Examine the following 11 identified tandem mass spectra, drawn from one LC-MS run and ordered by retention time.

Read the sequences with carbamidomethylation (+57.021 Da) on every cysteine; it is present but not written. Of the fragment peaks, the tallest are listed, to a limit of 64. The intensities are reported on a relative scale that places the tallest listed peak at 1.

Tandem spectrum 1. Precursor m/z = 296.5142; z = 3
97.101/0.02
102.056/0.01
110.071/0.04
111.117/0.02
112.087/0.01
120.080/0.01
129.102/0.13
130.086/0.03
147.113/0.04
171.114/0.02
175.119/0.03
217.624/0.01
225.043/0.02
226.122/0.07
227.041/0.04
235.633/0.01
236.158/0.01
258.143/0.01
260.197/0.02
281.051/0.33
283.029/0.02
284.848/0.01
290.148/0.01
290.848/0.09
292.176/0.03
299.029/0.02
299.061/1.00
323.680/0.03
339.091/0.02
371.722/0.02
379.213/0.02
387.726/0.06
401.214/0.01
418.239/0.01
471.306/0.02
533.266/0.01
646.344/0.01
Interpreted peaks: y1 +R = 175.119; y2 +D = 290.148; y3 +K = 418.239; y4 +D = 533.266; y5 +L = 646.344; y5^2 = 323.680; y6^2 +K = 387.726; y3-NH3 = 401.214; y6-NH3^2 = 379.213; imm(R-NH3) = 112.087
Peptide: LKLDKDR 0.90
Calculated mass: 886.5236 Da; Precursor error: -3.2 ppm; Intensity explained: 9%; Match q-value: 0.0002

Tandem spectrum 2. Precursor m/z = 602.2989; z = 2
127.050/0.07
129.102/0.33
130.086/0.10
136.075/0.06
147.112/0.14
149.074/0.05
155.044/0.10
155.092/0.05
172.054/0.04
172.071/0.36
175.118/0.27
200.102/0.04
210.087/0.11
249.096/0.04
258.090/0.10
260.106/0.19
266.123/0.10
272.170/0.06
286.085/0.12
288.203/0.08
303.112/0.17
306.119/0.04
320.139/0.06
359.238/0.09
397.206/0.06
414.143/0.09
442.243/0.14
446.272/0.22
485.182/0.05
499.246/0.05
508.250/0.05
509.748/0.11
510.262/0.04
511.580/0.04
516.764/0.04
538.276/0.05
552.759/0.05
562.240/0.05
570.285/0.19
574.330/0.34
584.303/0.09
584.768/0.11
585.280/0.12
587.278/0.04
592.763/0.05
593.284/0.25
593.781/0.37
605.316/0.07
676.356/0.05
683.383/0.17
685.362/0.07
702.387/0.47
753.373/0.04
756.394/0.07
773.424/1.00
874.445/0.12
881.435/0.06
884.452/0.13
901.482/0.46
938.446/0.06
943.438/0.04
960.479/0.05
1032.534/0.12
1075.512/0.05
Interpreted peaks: y1 +R = 175.118; y2 +I = 288.203; y3 +A = 359.238; y4 +S = 446.272; y5 +Q = 574.330; y6 +Q = 702.387; y7 +A = 773.424; y8 +Q = 901.482; y9^2 +M = 516.764; b2 +GN = 172.071; b3 +M = 303.112; y6-NH3 = 685.362; y7-NH3 = 756.394; y8-NH3 = 884.452; y8-H2O^2 = 442.243; y9-NH3^2 = 508.250; b2-NH3 = 155.044; b3-NH3 = 286.085; b4-NH3 = 414.143; b5-NH3 = 485.182; p-NH3^2 = 593.781; internal QA = 200.102; internal MQ = 260.106
Peptide: GNMQAQQSAIR 0.99
Calculated mass: 1202.5826 Da; Precursor error: +0.5 ppm; Intensity explained: 59%; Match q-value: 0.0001

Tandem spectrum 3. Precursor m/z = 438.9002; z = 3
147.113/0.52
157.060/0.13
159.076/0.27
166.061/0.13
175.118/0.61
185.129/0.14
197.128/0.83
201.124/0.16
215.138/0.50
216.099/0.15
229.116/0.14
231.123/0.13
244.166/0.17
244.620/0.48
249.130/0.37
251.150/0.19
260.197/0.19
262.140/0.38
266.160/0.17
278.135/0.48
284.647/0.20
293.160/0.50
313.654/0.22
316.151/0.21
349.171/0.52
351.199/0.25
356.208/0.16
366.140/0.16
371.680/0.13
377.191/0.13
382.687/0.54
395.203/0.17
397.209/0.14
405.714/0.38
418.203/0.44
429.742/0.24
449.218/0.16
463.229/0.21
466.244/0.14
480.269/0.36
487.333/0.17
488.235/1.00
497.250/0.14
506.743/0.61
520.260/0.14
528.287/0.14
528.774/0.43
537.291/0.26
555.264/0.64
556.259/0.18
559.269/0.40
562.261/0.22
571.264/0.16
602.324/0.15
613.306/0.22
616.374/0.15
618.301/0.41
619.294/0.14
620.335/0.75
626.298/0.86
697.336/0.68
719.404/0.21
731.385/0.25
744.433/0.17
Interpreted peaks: y1 +K = 147.113; y2 +D = 262.140; y4 +PE = 488.235; y4^2 = 244.620; y5 +A = 559.269
Peptide: LKELNGTAPEDK 0.90
Calculated mass: 1313.6827 Da; Precursor error: -3.0 ppm; Intensity explained: 14%; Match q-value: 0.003; Species: Cricetulus griseus
Likely co-fragmented peptide: KHEAFESDLAAHQDR [z=4] - y1 = 175.118; b2 = 266.160; b3 = 395.203; y3 = 418.203; b4 = 466.244; y4 = 555.264; b5 = 613.306; y5 = 626.298; y6 = 697.336

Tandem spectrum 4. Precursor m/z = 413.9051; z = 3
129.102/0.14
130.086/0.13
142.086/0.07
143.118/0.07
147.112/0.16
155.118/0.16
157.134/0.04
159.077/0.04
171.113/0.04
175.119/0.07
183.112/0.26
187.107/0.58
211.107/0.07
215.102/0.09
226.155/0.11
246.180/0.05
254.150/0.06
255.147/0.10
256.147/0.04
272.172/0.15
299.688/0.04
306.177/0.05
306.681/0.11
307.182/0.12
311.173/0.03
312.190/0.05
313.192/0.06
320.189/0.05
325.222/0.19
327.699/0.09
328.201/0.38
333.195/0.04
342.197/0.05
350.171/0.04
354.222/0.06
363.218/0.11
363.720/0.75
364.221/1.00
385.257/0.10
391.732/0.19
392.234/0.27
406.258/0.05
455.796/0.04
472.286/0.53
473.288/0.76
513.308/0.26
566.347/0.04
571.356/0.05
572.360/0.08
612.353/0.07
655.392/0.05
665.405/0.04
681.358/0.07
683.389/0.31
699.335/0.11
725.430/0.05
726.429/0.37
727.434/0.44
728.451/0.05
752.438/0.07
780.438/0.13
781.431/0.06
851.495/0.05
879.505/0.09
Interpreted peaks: y1 +K = 147.112; y2 +V = 246.180; y7^2 = 406.258; y8^2 +V = 455.796; y9^2 +D = 513.308; b2 +DV = 215.102; y1-H2O = 129.102; y1-NH3 = 130.086; a2 = 187.107
Peptide: DVDVVRPNVVK 0.90
Calculated mass: 1238.6983 Da; Precursor error: -3.9 ppm; Intensity explained: 15%; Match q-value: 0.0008

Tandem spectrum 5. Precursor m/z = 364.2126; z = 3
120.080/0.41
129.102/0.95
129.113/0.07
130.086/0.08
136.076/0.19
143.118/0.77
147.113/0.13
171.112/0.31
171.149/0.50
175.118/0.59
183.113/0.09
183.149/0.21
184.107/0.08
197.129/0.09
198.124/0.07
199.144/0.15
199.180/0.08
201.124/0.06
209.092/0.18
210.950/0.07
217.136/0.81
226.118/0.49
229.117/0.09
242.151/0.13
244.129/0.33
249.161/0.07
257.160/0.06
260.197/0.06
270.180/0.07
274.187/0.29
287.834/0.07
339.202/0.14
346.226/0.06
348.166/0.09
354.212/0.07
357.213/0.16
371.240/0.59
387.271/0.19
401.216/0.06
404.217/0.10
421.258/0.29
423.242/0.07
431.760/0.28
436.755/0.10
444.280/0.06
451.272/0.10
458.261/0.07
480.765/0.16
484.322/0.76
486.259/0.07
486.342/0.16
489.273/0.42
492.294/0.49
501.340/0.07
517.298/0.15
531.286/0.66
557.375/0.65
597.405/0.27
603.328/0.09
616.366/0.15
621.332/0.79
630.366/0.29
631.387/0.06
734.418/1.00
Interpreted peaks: y1 +R = 175.118; y2 +V = 274.187; y3 +F = 421.258; y4 +A = 492.294; y5 +E = 621.332; y6 +L = 734.418; y7^2 +K = 431.760; y8^2 +D = 489.273; b2 +ID = 229.117; b3 +K = 357.213; y2-NH3 = 257.160; y5-H2O = 603.328; y7-NH3^2 = 423.242; y8-NH3^2 = 480.765; b3-H2O = 339.202; a2 = 201.124; imm(F) = 120.080; imm(R) = 129.113
Peptide: IDKLEAFVR 0.99
Calculated mass: 1089.6182 Da; Precursor error: -2.1 ppm; Intensity explained: 34%; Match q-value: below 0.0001

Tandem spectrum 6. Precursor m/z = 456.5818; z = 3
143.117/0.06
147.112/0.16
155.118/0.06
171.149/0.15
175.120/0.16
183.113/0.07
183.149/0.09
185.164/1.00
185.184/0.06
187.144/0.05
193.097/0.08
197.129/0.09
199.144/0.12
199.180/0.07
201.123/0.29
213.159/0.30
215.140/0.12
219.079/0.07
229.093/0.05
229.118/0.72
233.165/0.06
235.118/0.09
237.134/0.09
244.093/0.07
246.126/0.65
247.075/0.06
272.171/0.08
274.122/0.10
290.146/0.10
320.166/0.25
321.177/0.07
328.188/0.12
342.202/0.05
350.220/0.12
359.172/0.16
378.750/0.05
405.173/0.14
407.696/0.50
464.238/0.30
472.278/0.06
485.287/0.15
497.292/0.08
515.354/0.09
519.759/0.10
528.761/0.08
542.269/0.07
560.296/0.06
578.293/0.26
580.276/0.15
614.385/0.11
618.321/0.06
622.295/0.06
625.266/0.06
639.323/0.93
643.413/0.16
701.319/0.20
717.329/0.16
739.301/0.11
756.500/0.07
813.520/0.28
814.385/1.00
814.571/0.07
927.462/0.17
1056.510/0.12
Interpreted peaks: y1 +K = 147.112; y3 +SS = 321.177; y5 +CV = 580.276; y6 +H = 717.329; y6^2 = 359.172; y7 +P = 814.385; y7^2 = 407.696; y8 +L = 927.462; y8^2 = 464.238; y9 +E = 1056.510; y9^2 = 528.761; y10^2 +V = 578.293; b2 +LV = 213.159; y9-H2O^2 = 519.759; a2 = 185.164; internal VVE = 328.188; internal VEL = 342.202
Peptide: LVVELPHCVSSK 0.99
Calculated mass: 1366.7279 Da; Precursor error: -3.1 ppm; Intensity explained: 41%; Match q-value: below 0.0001

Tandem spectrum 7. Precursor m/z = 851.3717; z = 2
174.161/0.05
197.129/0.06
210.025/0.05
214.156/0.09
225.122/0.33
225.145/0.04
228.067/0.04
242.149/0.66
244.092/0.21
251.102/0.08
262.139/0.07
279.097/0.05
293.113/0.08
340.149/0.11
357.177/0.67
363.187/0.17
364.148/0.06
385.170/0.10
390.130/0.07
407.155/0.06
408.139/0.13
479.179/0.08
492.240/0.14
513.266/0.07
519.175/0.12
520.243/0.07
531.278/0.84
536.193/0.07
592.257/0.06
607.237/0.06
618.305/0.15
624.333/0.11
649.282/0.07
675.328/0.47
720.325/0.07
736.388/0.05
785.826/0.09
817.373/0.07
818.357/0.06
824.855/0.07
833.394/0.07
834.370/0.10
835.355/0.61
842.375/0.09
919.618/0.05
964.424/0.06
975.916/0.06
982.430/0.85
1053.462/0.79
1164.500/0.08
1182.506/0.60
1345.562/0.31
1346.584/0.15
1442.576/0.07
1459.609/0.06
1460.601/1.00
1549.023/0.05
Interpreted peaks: y2 +DK = 262.139; y3 +T = 363.187; y5 +PA = 531.278; y6 +S = 618.305; y7 +G = 675.328; y8 +C = 835.355; y9 +F = 982.430; y10 +A = 1053.462; y11 +E = 1182.506; y12 +Y = 1345.562; y13 +D = 1460.601; b2 +LQ = 242.149; b3 +D = 357.177; b4 +Y = 520.243; b5 +E = 649.282; b6 +A = 720.325; y5-H2O = 513.266; y9-H2O = 964.424; y11-H2O = 1164.500; y13-H2O = 1442.576; y14-H2O^2 = 785.826; b2-NH3 = 225.122; b3-NH3 = 340.149; a2 = 214.156; p-H2O^2 = 842.375; internal QD = 244.092; internal DY-CO = 251.102; internal DY = 279.097; internal YE = 293.113; internal YEA = 364.148; internal PATD = 385.170; internal DYE-H2O = 390.130; internal QDY = 407.155; internal DYE = 408.139; internal DYEA = 479.179
Peptide: LQDYEAFCGSPATDK 0.99
Calculated mass: 1700.7352 Da; Precursor error: -3.7 ppm; Intensity explained: 85%; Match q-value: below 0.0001

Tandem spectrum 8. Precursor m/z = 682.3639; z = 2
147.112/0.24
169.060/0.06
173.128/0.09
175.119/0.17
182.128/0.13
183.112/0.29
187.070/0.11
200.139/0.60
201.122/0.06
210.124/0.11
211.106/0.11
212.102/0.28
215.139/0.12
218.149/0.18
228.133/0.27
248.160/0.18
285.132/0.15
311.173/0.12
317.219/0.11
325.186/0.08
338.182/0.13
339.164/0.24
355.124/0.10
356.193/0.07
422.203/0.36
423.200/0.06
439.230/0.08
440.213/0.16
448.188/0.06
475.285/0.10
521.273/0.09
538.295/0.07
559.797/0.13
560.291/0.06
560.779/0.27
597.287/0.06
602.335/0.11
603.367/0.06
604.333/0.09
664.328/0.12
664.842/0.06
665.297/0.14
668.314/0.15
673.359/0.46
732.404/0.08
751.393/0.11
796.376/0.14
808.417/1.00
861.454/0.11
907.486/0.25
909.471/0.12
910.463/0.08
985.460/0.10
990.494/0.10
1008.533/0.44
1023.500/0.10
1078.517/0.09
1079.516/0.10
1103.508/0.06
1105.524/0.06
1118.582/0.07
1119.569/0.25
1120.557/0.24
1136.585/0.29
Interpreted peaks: y1 +K = 147.112; y2 +T = 248.160; y4 +NI = 475.285; y5 +E = 604.333; y6 +F = 751.393; y7 +G = 808.417; y8 +V = 907.486; y9 +T = 1008.533; y10 +Q = 1136.585; b2 +QV = 228.133; b3 +Q = 356.193; y10-H2O = 1118.582; y10-NH3 = 1119.569; y10-H2O^2 = 559.797; y10-NH3^2 = 560.291; b2-H2O = 210.124; b2-NH3 = 211.106; b3-H2O = 338.182; b3-NH3 = 339.164; b4-H2O = 439.230; b4-NH3 = 440.213; b5-H2O = 538.295; a2 = 200.139; p-H2O^2 = 673.359; internal TV-CO = 173.128; internal TV-H2O = 183.112; internal TV = 201.122; internal IT = 215.139
Peptide: QVQTVGFENITK 0.99
Calculated mass: 1362.7143 Da; Precursor error: -0.8 ppm; Intensity explained: 58%; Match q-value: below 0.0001; Species: Cricetulus griseus
Likely co-fragmented peptide: LEPNLQAQMYR [z=2] - y1 = 175.119; y5 = 668.314; y6 = 796.376; y8 = 1023.500; y9 = 1120.557

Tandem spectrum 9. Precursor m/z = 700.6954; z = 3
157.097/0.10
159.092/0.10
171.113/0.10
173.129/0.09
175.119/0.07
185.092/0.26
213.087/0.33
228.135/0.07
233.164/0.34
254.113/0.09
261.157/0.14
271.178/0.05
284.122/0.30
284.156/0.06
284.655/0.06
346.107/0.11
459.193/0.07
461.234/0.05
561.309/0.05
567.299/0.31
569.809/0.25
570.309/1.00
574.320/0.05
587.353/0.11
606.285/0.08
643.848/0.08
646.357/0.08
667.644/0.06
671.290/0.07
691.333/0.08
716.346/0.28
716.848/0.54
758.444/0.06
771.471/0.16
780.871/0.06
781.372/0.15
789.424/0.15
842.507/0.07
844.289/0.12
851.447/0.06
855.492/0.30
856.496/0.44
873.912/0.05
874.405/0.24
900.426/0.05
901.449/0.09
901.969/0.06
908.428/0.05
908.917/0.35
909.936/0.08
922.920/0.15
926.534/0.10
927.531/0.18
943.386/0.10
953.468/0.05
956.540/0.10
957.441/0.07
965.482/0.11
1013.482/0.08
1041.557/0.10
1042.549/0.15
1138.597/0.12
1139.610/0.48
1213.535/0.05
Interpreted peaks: y5 = 587.353; y7 +AI = 771.471; y8 +A = 842.507; y9 +N = 956.540; y17^2 = 901.449; y19^2 +GA = 965.482; b2 +GL = 171.113; b3 +G = 228.135; b11 = 1013.482
Peptide: GLGADGLDKDAMNAAIQQAIK 0.90
Calculated mass: 2099.0681 Da; Precursor error: -1.8 ppm; Intensity explained: 9%; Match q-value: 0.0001
Likely co-fragmented peptide: LFPDAPLALEANK [z=2] - b2 = 261.157; y4 = 461.234; y5 = 574.320; y7 = 758.444; y8 = 855.492; y9 = 926.534; y10 = 1041.557

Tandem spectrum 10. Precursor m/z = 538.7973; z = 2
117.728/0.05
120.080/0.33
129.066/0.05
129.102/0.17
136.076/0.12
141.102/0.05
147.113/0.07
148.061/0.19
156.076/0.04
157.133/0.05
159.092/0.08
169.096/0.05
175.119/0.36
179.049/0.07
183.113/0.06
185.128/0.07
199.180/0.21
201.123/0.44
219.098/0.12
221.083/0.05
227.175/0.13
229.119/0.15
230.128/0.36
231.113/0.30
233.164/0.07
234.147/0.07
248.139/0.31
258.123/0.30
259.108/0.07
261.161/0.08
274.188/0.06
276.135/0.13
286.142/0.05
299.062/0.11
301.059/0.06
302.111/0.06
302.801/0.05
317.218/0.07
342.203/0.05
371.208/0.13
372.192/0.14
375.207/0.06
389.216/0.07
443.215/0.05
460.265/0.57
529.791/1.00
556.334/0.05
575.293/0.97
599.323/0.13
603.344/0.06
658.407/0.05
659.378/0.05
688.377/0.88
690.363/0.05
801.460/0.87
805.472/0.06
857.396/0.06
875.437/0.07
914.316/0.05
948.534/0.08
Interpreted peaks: y1 +R = 175.119; y2 +V = 274.188; y3 +W = 460.265; y4 +D = 575.293; y5 +I = 688.377; y6 +L = 801.460; y7 +F = 948.534; b2 +QF = 276.135; b3 +L = 389.216; b2-H2O = 258.123; b2-NH3 = 259.108; b3-H2O = 371.208; b3-NH3 = 372.192; b5-H2O = 599.323; a2 = 248.139; p-H2O^2 = 529.791; internal LI-CO = 199.180; internal ID-CO = 201.123; internal LI = 227.175; internal ID = 229.119; internal FL-CO = 233.164; internal FL = 261.161; internal DW = 302.111; internal LID = 342.203; imm(F) = 120.080; imm(W) = 159.092
Peptide: QFLIDWVR 0.99
Calculated mass: 1075.5815 Da; Precursor error: -1.3 ppm; Intensity explained: 73%; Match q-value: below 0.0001; Species: Cricetulus griseus

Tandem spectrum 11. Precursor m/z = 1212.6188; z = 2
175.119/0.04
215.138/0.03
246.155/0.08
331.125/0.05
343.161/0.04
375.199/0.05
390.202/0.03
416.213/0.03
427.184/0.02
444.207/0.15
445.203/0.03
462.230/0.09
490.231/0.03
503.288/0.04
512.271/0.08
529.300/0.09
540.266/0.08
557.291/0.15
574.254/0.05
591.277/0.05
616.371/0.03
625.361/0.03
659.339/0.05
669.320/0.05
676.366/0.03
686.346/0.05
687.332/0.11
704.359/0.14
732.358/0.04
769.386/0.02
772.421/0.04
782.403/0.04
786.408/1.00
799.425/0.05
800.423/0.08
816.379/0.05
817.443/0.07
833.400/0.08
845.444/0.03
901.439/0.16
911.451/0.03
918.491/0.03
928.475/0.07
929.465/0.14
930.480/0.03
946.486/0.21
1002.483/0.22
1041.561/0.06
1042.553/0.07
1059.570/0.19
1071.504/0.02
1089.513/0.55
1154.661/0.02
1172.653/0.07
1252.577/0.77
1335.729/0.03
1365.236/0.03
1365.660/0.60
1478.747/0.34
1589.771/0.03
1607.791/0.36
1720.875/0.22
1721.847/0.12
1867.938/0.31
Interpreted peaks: y1 +R = 175.119; y2 +A = 246.155; y3 +E = 375.199; y4 +S = 462.230; y7 +PNL = 786.408; y8 +D = 901.439; y9 +T = 1002.483; y10 +S = 1089.513; y11 +Y = 1252.577; y12 +L = 1365.660; y13 +I = 1478.747; y14 +E = 1607.791; y15 +L = 1720.875; y16 +F = 1867.938; b2 +LT = 215.138; b4 +DN = 444.207; b5 +I = 557.291; b6 +F = 704.359; b7 +L = 817.443; b8 +E = 946.486; b9 +I = 1059.570; b10 +L = 1172.653; y4-NH3 = 445.203; y7-NH3 = 769.386; y10-H2O = 1071.504; y14-H2O = 1589.771; b4-NH3 = 427.184; b5-NH3 = 540.266; b6-H2O = 686.346; b6-NH3 = 687.332; b7-H2O = 799.425; b7-NH3 = 800.423; b8-H2O = 928.475; b8-NH3 = 929.465; b9-H2O = 1041.561; a4 = 416.213; a5 = 529.300; a6 = 676.366; a8 = 918.491; internal TDN = 331.125; internal DNI = 343.161; internal FLE = 390.202; internal DNIF = 490.231; internal IFLE = 503.288
Peptide: LTDNIFLEILYSTDPNLSEAR 0.99
Calculated mass: 2423.2220 Da; Precursor error: +0.4 ppm; Intensity explained: 88%; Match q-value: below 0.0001

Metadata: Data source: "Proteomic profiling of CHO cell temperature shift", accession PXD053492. Sample from Cricetulus griseus. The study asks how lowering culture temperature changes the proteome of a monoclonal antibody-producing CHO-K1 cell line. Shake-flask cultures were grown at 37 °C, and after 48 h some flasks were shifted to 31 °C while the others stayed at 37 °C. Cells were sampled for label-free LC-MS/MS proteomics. Recorded for this sample: strain: CHO-K1 (monoclonal antibody producing); material: cells; medium: SFM-II; treatment: temperature shift to 31 °C. The peptides result from digestion with trypsin. Which instrument and fragmentation? Orbitrap Eclipse and HCD.